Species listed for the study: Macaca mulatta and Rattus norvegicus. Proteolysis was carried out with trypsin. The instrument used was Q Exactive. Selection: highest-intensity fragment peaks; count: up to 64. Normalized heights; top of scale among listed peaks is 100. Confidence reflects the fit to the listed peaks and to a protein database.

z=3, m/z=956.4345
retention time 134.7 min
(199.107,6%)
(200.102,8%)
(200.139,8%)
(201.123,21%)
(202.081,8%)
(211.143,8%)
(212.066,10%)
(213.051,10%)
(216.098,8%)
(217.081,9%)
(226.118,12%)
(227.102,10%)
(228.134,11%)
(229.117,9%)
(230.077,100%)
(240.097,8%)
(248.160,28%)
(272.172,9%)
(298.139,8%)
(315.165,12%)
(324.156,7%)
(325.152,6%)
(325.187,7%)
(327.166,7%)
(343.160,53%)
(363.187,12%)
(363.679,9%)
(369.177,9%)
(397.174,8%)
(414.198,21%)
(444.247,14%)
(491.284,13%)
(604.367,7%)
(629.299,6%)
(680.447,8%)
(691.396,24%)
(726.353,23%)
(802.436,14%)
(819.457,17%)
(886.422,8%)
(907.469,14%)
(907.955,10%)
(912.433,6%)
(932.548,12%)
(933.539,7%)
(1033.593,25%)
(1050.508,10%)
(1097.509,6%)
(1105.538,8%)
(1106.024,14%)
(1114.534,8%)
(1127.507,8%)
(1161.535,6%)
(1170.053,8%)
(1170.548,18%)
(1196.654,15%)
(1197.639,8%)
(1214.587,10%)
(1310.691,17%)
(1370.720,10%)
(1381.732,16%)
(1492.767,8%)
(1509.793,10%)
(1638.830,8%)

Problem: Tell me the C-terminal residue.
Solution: Lysine, symbol K.

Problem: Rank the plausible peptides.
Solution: DNLAQQS(ph)FNMEQANYTIQSLKDTK (99%)

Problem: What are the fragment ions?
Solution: {"internal AQ": 200.102, "internal NL-CO": 200.139, "internal SL": 201.123, "a2": 202.081, "b2-H2O": 212.066, "b2-NH3": 213.051, "internal QS": 216.098, "internal DT": 217.081, "internal NL": 228.134, "b2": 230.077, "y2": 248.160, "a3": 315.165, "b3-H2O": 325.152, "b3": 343.160, "y3": 363.187, "b4-NH3": 397.174, "b4": 414.198, "internal SLKD": 444.247, "y4": 491.284, "y5": 604.367, "y6": 691.396, "y7-NH3": 802.436, "y7": 819.457, "y8": 932.548, "y9": 1033.593, "y18-H3PO4 2+": 1050.508, "y19-H3PO4 2+": 1114.534, "y10": 1196.654, "y11": 1310.691, "y12": 1381.732, "y13-NH3": 1492.767, "y13": 1509.793, "y14": 1638.830}

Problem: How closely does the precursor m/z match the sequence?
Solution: Using the theoretical m/z of 956.4354, one obtains an error of -1.0 ppm.

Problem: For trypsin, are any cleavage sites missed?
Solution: Yes, 1; the enzyme did not cut after K21.